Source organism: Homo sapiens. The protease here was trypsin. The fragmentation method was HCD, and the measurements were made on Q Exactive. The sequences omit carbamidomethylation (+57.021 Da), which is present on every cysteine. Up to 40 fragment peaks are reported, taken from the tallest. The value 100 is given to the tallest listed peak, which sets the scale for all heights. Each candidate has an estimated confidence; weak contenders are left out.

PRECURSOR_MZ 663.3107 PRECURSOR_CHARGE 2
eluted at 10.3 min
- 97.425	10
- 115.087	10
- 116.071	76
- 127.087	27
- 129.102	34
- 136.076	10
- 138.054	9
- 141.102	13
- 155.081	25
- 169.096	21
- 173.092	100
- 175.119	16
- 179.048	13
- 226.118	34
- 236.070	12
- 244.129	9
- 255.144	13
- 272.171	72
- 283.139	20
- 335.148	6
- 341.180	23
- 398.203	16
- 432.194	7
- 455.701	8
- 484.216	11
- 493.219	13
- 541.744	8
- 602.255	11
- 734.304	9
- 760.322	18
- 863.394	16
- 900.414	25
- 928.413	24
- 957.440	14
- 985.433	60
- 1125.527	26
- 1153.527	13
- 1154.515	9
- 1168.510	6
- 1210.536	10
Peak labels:
116.071  y1 +P
173.092  y2 +G
244.129  y3 +A
341.180  y4 +P
398.203  y5 +G
602.255  b6
760.322  b8 +TG
928.413  b10 +PA
985.433  b11 +G
493.219  b11++
541.744  b12++ +P
1153.527  b13 +A
1210.536  b14 +G
155.081  y2-H2O
226.118  y3-H2O
455.701  b10-H2O++
484.216  b11-H2O++
900.414  a10
957.440  a11
1125.527  a13
141.102  int PA-CO
169.096  int PA
283.139  int GPAG
Potential peptides:
#1 SGDRGETGPAGPAGP (99%)
Mods: none | Formula: C53H84N18O22 | Calculated mass: 1324.6008 Da | Mass error: +4.6 ppm | Bonds covered: 7 of 14 | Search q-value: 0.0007 | Organism: Homo sapiens | Measured neutral mass: 1324.607 Da | Order not shown by the fragments: S1-E6, T7-G8, P9-A10